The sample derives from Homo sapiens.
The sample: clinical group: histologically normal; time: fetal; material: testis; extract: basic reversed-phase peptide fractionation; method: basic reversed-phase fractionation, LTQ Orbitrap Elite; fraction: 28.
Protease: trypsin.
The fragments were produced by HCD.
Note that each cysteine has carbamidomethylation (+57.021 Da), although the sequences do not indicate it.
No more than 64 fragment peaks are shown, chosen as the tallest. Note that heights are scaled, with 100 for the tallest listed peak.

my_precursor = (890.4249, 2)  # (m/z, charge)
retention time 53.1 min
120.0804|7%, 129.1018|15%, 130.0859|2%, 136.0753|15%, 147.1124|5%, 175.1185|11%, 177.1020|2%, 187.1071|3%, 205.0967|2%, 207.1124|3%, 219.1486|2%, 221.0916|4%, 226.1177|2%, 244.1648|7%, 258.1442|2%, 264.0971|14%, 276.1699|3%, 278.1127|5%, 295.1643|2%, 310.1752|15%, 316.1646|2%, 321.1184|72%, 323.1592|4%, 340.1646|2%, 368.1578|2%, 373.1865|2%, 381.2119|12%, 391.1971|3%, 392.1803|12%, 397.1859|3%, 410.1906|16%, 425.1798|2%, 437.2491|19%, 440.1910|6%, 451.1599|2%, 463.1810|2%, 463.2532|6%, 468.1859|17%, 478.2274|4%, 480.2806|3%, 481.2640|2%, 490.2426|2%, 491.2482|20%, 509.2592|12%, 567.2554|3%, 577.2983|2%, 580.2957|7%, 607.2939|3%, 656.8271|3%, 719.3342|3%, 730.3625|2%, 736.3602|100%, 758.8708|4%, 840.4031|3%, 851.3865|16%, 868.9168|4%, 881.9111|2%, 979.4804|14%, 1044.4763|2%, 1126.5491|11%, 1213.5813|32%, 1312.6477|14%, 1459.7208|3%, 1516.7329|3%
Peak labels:
- y1 +R, 175.12
- y3 +YV, 437.25
- y6 +PSD, 736.36
- y7 +D, 851.39
- y8 +K, 979.48
- y8++, 490.24
- y9 +F, 1126.55
- y10 +S, 1213.58
- y10++, 607.29
- y11 +V, 1312.65
- y11++, 656.83
- y12 +F, 1459.72
- y12++, 730.36
- y13 +G, 1516.73
- y13++, 758.87
- y14++ +Y, 840.40
- b2 +(carb)-GY, 264.10
- b3 +G, 321.12
- b4 +F, 468.19
- b5 +V, 567.26
- b9, 1044.48
- y6-NH3, 719.33
- a4, 440.19
- precursor-NH3++, 881.91
- GF-CO internal, 177.10
- VS internal, 187.11
- GF internal, 205.10
- YG internal, 221.09
- FK internal, 276.17
- YGF internal, 368.16
- FKD internal, 391.20
- PSDY internal, 463.18
- SFKD internal, 478.23
- immonium F, 120.08
- immonium Y, 136.08
Putative peptide: (carb)-GYGFVSFKDPSDYVR, 0.99
Molecular formula: C82H114N20O25 | Share of listed intensity explained: 70% | Protein match: RNA-binding protein 42 (RBM42, Q9BTD8) | Protein's organism: Homo sapiens